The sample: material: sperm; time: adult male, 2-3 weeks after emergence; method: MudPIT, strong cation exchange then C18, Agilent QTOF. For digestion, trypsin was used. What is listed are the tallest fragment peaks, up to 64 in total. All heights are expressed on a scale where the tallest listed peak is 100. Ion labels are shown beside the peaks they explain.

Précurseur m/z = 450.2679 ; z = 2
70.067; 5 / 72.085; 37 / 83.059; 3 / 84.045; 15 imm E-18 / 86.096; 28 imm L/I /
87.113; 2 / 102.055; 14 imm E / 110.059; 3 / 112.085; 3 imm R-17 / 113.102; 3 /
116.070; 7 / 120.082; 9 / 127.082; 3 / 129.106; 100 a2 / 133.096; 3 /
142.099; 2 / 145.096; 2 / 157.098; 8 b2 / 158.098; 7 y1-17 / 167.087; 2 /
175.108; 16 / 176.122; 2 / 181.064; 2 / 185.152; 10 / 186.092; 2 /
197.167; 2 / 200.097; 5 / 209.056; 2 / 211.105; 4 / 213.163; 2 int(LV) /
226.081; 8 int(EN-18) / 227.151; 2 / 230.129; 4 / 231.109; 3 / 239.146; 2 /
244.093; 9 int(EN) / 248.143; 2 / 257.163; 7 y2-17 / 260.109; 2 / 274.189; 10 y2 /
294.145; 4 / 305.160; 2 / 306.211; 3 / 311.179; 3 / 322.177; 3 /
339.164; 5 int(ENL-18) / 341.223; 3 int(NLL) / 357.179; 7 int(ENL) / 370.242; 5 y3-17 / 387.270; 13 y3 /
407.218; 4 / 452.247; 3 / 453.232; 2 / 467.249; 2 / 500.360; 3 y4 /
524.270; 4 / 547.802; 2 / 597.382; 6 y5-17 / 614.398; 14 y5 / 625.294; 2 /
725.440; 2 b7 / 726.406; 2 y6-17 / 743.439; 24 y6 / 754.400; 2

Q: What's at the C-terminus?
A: Arginine [R].

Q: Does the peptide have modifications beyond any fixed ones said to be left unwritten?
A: No modification to report.

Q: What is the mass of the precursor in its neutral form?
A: Take the m/z, subtract 1.00728, multiply what remains by 2, and you get 898.521 Da.

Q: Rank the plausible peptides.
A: {"GVENLLVR": 0.99}

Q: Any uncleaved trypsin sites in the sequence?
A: No missed cleavages.

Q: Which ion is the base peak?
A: The ion a2 gives the peak at m/z 129.106; it corresponds to the first 2 residues (GV), charge 1+, minus CO.

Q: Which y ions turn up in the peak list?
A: y2, y3, y4, y5 and y6.

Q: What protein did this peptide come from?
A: Tektin (413948, A0A7M7GLB4), residues 151 to 158.